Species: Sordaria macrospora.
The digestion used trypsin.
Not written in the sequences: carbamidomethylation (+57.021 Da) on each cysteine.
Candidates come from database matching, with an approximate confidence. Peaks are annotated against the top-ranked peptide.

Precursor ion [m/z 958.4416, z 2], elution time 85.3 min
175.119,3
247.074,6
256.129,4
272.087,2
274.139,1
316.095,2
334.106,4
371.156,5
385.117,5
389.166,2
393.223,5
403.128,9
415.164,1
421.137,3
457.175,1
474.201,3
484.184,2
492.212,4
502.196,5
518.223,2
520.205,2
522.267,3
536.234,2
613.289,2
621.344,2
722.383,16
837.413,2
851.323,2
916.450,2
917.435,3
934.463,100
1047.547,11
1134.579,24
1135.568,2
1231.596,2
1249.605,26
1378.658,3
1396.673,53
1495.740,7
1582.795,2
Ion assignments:
934.46: y8
1396.67: y12
1249.61: y11
1134.58: y10
722.38: y6
1047.55: y9
403.13: b4-H2O
1495.74: y13
247.07: b2
502.20: b5-H2O
393.22: y3
256.13: internal-SSV-H2O
334.11: b3
492.21: a5
1378.66: y12-H2O
522.27: y4
175.12: y1
421.14: b4
917.44: y8-NH3
520.21: b5
389.17: internal-DSSV
316.10: b3-H2O
837.41: y7
851.32: b8-H2O
1231.60: y11-H2O
916.45: y8-H2O
274.14: internal-SSV
Possible identities:
  MDSSVFDSIPDTVEAFR, probability 0.99
Modified residues: none
Elemental formula: C83H126N20O30S
Intensity explained: 91%
Bond coverage: 13 of 16
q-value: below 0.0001
Taxon: Sordaria macrospora
Precursor neutral mass: 1914.869 Da
Residues whose order the peaks leave open: M1-D2, T12-V13, A15-F16